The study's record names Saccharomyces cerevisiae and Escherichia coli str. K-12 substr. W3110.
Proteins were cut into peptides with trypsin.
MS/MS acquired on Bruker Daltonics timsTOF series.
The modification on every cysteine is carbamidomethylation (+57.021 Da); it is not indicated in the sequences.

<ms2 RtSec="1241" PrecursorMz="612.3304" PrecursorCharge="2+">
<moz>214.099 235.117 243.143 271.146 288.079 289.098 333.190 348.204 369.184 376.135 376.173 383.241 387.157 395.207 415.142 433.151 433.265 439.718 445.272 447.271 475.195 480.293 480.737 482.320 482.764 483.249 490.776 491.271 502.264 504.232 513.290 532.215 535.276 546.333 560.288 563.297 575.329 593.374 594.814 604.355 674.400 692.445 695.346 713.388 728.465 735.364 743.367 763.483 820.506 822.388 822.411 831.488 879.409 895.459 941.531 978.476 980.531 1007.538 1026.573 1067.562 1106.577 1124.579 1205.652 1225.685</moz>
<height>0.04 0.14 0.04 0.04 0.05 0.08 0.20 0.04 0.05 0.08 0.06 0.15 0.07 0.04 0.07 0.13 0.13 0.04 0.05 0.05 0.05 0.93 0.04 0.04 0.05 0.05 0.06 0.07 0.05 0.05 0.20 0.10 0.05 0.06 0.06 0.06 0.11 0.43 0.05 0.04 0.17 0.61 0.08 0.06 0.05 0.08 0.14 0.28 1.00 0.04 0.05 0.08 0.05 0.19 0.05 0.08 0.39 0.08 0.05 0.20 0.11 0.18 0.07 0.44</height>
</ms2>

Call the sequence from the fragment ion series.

For precursor m/z 612.3304 and charge 2+: neutral mass 1222.646 Da.

y series, C-terminal residue first, counted from water plus a proton (19.018):
y? 383.241: +364.223 = a gap, left open
y? 480.293: +97.052 = P
y? 593.374: +113.081 = L/I
y? 692.445: +99.071 = V
y? 763.483: +71.038 = A
y? 820.506: +57.023 = G
y? 980.531: +160.025 = C(+57.02)
y? 1067.562: +87.031 = S
y? 1124.579: +57.017 = G
Remaining mass between the last y ion and MH+: 99.07 = V

Start at 1.007 (a proton) and follow the b series from the N-terminus:
b? 532.215: +531.208 = a gap, left open
b? 978.476: +446.261 = a gap, left open
Beyond the last b ion, up to the whole peptide (MH+, less water): 227.17 = possibly K + V

Between the cleavages of b 978.476 and y 383.241, by the precursor mass: 137.06 = H

Partial sequence: VGSCGAVLPH[227.17 Da]. Read L as L or I.

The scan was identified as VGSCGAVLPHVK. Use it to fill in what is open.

VK accounts for the 227.17 gap (calc. 227.163).
The whole peptide comes to 1222.649 Da, against 1222.646 measured.

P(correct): 99%
Fragment matches: PH internal at 235.117, CGA internal at 289.098, LPH internal at 348.204, y3 at 383.241, VLPH internal at 447.271, y4 at 480.293, b10-H2O(2+) at 480.737, y9(2+) at 490.776, b6 at 532.215, y5 at 593.374, y6 at 692.445, y7 at 763.483, y8 at 820.506, b10 at 978.476, y9 at 980.531, y10 at 1067.562, y11-H2O at 1106.577, y11 at 1124.579